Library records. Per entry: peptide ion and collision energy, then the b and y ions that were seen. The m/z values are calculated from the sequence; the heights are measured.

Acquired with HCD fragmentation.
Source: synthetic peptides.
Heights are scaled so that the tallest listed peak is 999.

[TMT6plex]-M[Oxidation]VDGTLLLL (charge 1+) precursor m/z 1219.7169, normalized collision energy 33
```
Mz = 245.186, y = 20, assignment = y2
Mz = 358.270, y = 460, assignment = y3
Mz = 377.206, y = 450, assignment = b1
Mz = 476.274, y = 260, assignment = b2
Mz = 591.301, y = 739, assignment = b3
Mz = 648.322, y = 150, assignment = b4
Mz = 744.450, y = 30, assignment = y7
Mz = 749.370, y = 679, assignment = b5
Mz = 862.454, y = 929, assignment = b6
Mz = 975.538, y = 999, assignment = b7
Mz = 1088.622, y = 410, assignment = b8
```

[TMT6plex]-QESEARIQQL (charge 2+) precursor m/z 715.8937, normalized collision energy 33
```
Mz = 132.102, y = 40, assignment = y1
Mz = 260.160, y = 220, assignment = y2
Mz = 358.229, y = 719, assignment = b1
Mz = 388.219, y = 90, assignment = y3
Mz = 465.746, y = 509, assignment = b6^2
Mz = 487.271, y = 629, assignment = b2
Mz = 522.288, y = 110, assignment = b7^2
Mz = 574.303, y = 190, assignment = b3
Mz = 586.317, y = 440, assignment = b8^2
Mz = 650.346, y = 619, assignment = b9^2
Mz = 657.404, y = 70, assignment = y5
Mz = 703.346, y = 999, assignment = b4
Mz = 728.441, y = 889, assignment = y6
Mz = 774.383, y = 180, assignment = b5
Mz = 857.484, y = 70, assignment = y7
Mz = 930.484, y = 30, assignment = b6
Mz = 944.516, y = 300, assignment = y8
Mz = 1073.559, y = 300, assignment = y9
Mz = 1171.627, y = 40, assignment = b8
```

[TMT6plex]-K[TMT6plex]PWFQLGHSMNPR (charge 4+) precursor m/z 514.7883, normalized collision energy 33
```
Mz = 175.119, y = 55, assignment = y1
Mz = 272.172, y = 137, assignment = y2
Mz = 294.218, y = 329, assignment = b1^2
Mz = 342.744, y = 14, assignment = b2^2
Mz = 371.177, y = 301, assignment = y6^2
Mz = 386.215, y = 110, assignment = y3
Mz = 399.687, y = 82, assignment = y7^2
Mz = 435.784, y = 424, assignment = b3^2
Mz = 456.229, y = 41, assignment = y8^2
Mz = 484.955, y = 96, assignment = b8^3
Mz = 509.318, y = 684, assignment = b4^2
Mz = 513.966, y = 110, assignment = b9^3
Mz = 517.255, y = 329, assignment = y4
Mz = 520.259, y = 14, assignment = y9^2
Mz = 573.347, y = 944, assignment = b5^2
Mz = 587.428, y = 110, assignment = b1
Mz = 593.793, y = 27, assignment = y10^2
Mz = 595.661, y = 27, assignment = b11^3
Mz = 604.287, y = 999, assignment = y5
Mz = 628.011, y = 27, assignment = b12^3
Mz = 629.889, y = 260, assignment = b6^2
Mz = 658.400, y = 890, assignment = b7^2
Mz = 735.359, y = 41, assignment = y12^2
Mz = 741.346, y = 205, assignment = y6
Mz = 798.368, y = 301, assignment = y7
Mz = 911.452, y = 110, assignment = y8
Mz = 1017.629, y = 14, assignment = b4
Mz = 1039.510, y = 27, assignment = y9
Mz = 1186.579, y = 14, assignment = y10
```

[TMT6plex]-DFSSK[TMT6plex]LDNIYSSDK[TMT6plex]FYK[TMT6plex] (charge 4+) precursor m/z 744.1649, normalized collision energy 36
```
Mz = 345.197, y = 307, assignment = b1
Mz = 376.276, y = 269, assignment = y1
Mz = 492.266, y = 77, assignment = b2
Mz = 512.297, y = 154, assignment = b5^2
Mz = 522.336, y = 768, assignment = y4^2
Mz = 539.339, y = 230, assignment = y2
Mz = 568.839, y = 115, assignment = b6^2
Mz = 579.298, y = 77, assignment = b3
Mz = 579.850, y = 38, assignment = y5^2
Mz = 623.366, y = 77, assignment = y6^2
Mz = 626.353, y = 999, assignment = b7^2
Mz = 666.330, y = 38, assignment = b4
Mz = 666.882, y = 115, assignment = y7^2
Mz = 683.374, y = 461, assignment = b8^2
Mz = 686.407, y = 192, assignment = y3
Mz = 748.414, y = 192, assignment = y8^2
Mz = 763.417, y = 38, assignment = b14^3
Mz = 804.956, y = 38, assignment = y9^2
Mz = 821.448, y = 77, assignment = b10^2
Mz = 861.977, y = 269, assignment = y10^2
Mz = 877.154, y = 77, assignment = y16^3
Mz = 919.490, y = 77, assignment = y11^2
Mz = 965.994, y = 154, assignment = b13^2
Mz = 1332.756, y = 38, assignment = y7
```

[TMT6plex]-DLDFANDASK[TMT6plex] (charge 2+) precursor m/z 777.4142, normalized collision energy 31
```
Mz = 345.197, y = 330, assignment = b1
Mz = 376.276, y = 200, assignment = y1
Mz = 458.281, y = 190, assignment = b2
Mz = 463.308, y = 180, assignment = y2
Mz = 534.345, y = 829, assignment = y3
Mz = 573.308, y = 999, assignment = b3
Mz = 649.372, y = 130, assignment = y4
Mz = 720.377, y = 220, assignment = b4
Mz = 763.415, y = 260, assignment = y5
Mz = 791.414, y = 220, assignment = b5
Mz = 834.452, y = 230, assignment = y6
Mz = 905.457, y = 100, assignment = b6
Mz = 981.520, y = 669, assignment = y7
Mz = 1020.484, y = 609, assignment = b7
Mz = 1091.521, y = 90, assignment = b8
Mz = 1096.547, y = 210, assignment = y8
Mz = 1178.553, y = 90, assignment = b9
Mz = 1209.631, y = 150, assignment = y9
```

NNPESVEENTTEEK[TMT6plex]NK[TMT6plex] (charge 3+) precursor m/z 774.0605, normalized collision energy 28
```
Mz = 229.093, y = 288, assignment = b2
Mz = 326.146, y = 51, assignment = b3
Mz = 376.276, y = 68, assignment = y1
Mz = 488.813, y = 85, assignment = y4^2
Mz = 490.319, y = 51, assignment = y2
Mz = 542.221, y = 51, assignment = b5
Mz = 553.335, y = 85, assignment = y5^2
Mz = 603.858, y = 152, assignment = y6^2
Mz = 654.382, y = 85, assignment = y7^2
Mz = 711.404, y = 271, assignment = y8^2
Mz = 775.925, y = 339, assignment = y9^2
Mz = 840.446, y = 999, assignment = y10^2
Mz = 889.980, y = 406, assignment = y11^2
Mz = 933.496, y = 559, assignment = y12^2
Mz = 998.018, y = 169, assignment = y13^2
Mz = 1046.544, y = 745, assignment = y14^2
```

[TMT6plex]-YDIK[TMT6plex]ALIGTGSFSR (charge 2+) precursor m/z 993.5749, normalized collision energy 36
```
Mz = 175.119, y = 410, assignment = y1
Mz = 262.151, y = 60, assignment = y2
Mz = 393.234, y = 230, assignment = b1
Mz = 508.260, y = 839, assignment = b2
Mz = 553.273, y = 110, assignment = y5
Mz = 621.345, y = 80, assignment = b3
Mz = 654.321, y = 80, assignment = y6
Mz = 711.342, y = 350, assignment = y7
Mz = 739.948, y = 999, assignment = y12^2
Mz = 789.469, y = 110, assignment = b11^2
Mz = 797.462, y = 170, assignment = y13^2
Mz = 824.426, y = 190, assignment = y8
Mz = 906.519, y = 170, assignment = b13^2
Mz = 937.510, y = 220, assignment = y9
Mz = 978.602, y = 300, assignment = b4
Mz = 1008.547, y = 340, assignment = y10
Mz = 1049.640, y = 260, assignment = b5
Mz = 1162.724, y = 290, assignment = b6
Mz = 1275.808, y = 170, assignment = b7
Mz = 1365.805, y = 160, assignment = y11
Mz = 1478.889, y = 270, assignment = y12
Mz = 1593.916, y = 140, assignment = y13
```

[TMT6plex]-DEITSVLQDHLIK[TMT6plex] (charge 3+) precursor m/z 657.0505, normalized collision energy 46
```
Mz = 345.197, y = 260, assignment = b1
Mz = 376.276, y = 999, assignment = y1
Mz = 474.240, y = 769, assignment = b2
Mz = 489.360, y = 809, assignment = y2
Mz = 587.324, y = 420, assignment = b3
Mz = 602.444, y = 410, assignment = y3
Mz = 688.371, y = 350, assignment = b4
Mz = 739.503, y = 90, assignment = y4
Mz = 775.404, y = 679, assignment = b5
Mz = 854.530, y = 30, assignment = y5
Mz = 874.472, y = 280, assignment = b6
Mz = 987.556, y = 110, assignment = b7
Mz = 1115.615, y = 20, assignment = b8
Mz = 1230.641, y = 90, assignment = b9
```

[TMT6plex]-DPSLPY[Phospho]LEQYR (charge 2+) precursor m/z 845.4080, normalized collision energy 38
```
Mz = 175.119, y = 220, assignment = y1
Mz = 338.182, y = 90, assignment = y2
Mz = 345.197, y = 999, assignment = b1
Mz = 442.250, y = 40, assignment = b2
Mz = 466.241, y = 150, assignment = y3
Mz = 524.729, y = 50, assignment = y7^2
Mz = 529.282, y = 170, assignment = b3
Mz = 595.283, y = 40, assignment = y4
Mz = 642.366, y = 340, assignment = b4
Mz = 708.367, y = 60, assignment = y5
Mz = 739.419, y = 20, assignment = b5
Mz = 982.448, y = 30, assignment = b6
Mz = 1048.450, y = 200, assignment = y7
Mz = 1095.532, y = 20, assignment = b7
Mz = 1161.534, y = 50, assignment = y8
Mz = 1224.575, y = 20, assignment = b8
Mz = 1345.619, y = 340, assignment = y10
Mz = 1515.697, y = 20, assignment = b10
```

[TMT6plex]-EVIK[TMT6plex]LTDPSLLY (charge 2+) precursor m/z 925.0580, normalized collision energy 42
```
Mz = 182.081, y = 20, assignment = y1
Mz = 295.165, y = 20, assignment = y2
Mz = 359.213, y = 250, assignment = b1
Mz = 458.281, y = 230, assignment = b2
Mz = 571.365, y = 170, assignment = b3
Mz = 571.881, y = 100, assignment = b6^2
Mz = 629.395, y = 999, assignment = b7^2
Mz = 677.921, y = 30, assignment = b8^2
Mz = 721.437, y = 100, assignment = b9^2
Mz = 777.979, y = 10, assignment = b10^2
Mz = 928.623, y = 50, assignment = b4
Mz = 1041.707, y = 20, assignment = b5
Mz = 1257.782, y = 50, assignment = b7
```